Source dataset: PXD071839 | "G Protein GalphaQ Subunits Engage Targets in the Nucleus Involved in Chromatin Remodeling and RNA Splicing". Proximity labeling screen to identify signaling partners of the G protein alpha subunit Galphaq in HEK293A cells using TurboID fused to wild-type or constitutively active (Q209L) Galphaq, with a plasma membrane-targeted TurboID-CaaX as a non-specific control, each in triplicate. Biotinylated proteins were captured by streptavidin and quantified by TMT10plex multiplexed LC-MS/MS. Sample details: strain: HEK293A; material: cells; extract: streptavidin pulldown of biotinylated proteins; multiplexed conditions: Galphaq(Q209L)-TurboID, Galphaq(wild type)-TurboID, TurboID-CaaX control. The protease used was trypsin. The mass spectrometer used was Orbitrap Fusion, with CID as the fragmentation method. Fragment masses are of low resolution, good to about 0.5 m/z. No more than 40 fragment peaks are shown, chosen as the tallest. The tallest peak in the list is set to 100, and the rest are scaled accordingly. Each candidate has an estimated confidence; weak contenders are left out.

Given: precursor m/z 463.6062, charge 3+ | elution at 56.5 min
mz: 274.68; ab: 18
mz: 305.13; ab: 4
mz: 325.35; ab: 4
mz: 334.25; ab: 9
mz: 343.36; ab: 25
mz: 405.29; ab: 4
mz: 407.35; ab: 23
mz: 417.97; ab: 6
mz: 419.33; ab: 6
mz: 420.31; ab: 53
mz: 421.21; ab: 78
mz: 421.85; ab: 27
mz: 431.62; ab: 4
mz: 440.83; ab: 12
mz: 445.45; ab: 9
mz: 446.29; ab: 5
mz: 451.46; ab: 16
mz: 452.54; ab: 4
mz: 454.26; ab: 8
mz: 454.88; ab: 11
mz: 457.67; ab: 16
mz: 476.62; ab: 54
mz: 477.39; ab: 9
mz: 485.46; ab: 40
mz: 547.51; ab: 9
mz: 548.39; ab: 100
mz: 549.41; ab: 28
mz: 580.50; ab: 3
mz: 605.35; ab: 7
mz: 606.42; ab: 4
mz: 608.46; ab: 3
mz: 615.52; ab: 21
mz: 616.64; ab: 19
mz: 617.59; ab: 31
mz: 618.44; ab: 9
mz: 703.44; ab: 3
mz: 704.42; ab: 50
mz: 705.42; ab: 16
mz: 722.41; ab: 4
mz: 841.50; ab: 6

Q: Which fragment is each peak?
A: 451.46 (y1); 343.36 (y3(2+)); 485.46 (y6(2+)); 420.31 (b1); 605.35 (b3); 704.42 (b4); 274.68 (y2(2+) or b2(2+)); 421.21 (b5(2+) or y5(2+)); 548.39 (y2 or b2); 457.67 (precursor-18(3+)); 452.54 (y1 isotope); 606.42 (b3 isotope); 705.42 (b4 isotope)

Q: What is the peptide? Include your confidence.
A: (+304.21)-DQGVHPK(+304.21)
Conf.: near certain, 99%
Alternatives: none

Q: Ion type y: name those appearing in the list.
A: y1, y3 and y6.

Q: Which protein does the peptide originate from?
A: Protocadherin Fat 4 (FAT4, Q6V0I7), residues 556 to 562.